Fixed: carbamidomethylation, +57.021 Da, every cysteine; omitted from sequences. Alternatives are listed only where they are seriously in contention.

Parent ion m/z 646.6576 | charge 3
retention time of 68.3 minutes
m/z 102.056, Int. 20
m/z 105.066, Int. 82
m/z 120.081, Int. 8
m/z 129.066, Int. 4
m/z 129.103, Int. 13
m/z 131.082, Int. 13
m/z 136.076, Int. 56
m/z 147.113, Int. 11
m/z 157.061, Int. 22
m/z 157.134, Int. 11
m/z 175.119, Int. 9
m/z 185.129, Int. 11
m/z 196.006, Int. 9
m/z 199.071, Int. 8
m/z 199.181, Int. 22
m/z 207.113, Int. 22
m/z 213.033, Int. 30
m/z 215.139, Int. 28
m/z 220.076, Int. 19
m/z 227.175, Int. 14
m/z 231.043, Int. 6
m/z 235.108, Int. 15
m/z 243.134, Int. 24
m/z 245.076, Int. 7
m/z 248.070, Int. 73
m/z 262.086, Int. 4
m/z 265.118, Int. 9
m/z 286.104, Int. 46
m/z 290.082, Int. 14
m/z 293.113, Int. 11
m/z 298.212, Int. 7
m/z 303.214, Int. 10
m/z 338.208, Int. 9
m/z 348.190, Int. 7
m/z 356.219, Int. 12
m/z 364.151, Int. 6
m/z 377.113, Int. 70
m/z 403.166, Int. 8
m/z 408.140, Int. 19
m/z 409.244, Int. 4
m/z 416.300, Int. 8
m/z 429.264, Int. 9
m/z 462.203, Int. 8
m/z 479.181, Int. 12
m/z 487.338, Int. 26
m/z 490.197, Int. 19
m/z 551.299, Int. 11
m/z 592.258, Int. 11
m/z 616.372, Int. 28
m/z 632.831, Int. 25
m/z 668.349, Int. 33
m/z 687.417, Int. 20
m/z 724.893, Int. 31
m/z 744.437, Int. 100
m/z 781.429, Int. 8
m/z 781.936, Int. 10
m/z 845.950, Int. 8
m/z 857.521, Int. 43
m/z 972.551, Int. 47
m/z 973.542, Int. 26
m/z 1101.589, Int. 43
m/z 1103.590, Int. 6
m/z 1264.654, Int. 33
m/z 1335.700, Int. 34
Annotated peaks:
- 147.113: y(1) +K
- 303.214: y(2) +R
- 416.300: y(3) +I
- 487.338: y(4) +A
- 616.372: y(5) +E
- 687.417: y(6) +A
- 744.437: y(7) +G
- 857.521: y(8) +L
- 429.264: y(8)^2
- 972.551: y(9) +D
- 1101.589: y(10) +E
- 551.299: y(10)^2
- 1264.654: y(11) +Y
- 632.831: y(11)^2
- 1335.700: y(12) +A
- 668.349: y(12)^2
- 724.893: y(13)^2 +I
- 781.429: y(14)^2 +I
- 845.950: y(15)^2 +E
- 248.070: b(2) +SC
- 377.113: b(3) +E
- 490.197: b(4) +I
- 129.103: y(1)-H2O
- 220.076: a(2)
- 462.203: a(4)
- 129.066: int GA
- 157.134: int IA-CO
- 185.129: int IA
- 199.181: int II-CO
- 207.113: int AY-CO
- 215.139: int EI-CO
- 227.175: int II
- 235.108: int AY
- 243.134: int EI
- 245.076: int ED
- 262.086: int CE-CO
- 265.118: int YE-CO
- 290.082: int CE
- 293.113: int YE
- 298.212: int IIA
- 338.208: int EII-H2O
- 348.190: int IAY
- 356.219: int EII
- 364.151: int AYE
- 403.166: int CEI
- 408.140: int YED
- 479.181: int AYED
- 102.056: E immonium
- 136.076: Y immonium
- 781.936: y(14)^2 iso1
Likeliest peptide: SCEIIAYEDLGAEAIRK (confident)
Chemical formula: C83H136N22O29S
Monoisotopic mass: 1936.9564 Da
Mass error: -2.8 ppm
Share of listed intensity explained: 80%
Backbone bonds with an ion: 15 of 16
Protein: Fumarate hydratase class I, subunit B (fumB, Q18AK1)
Location: 136-152
Protein's organism: Clostridioides difficile
Measured neutral mass: 1936.951 Da
Residues the ladder does not order: S1-C2

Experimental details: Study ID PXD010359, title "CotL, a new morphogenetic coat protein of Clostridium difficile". The sample originates from Clostridioides difficile 630. Recorded for this sample: strain: 630; material: spores; extract: total spore proteins, urea 8 M. The proteins were cleaved with trypsin. Spectra were recorded on Q Exactive HF using HCD fragmentation.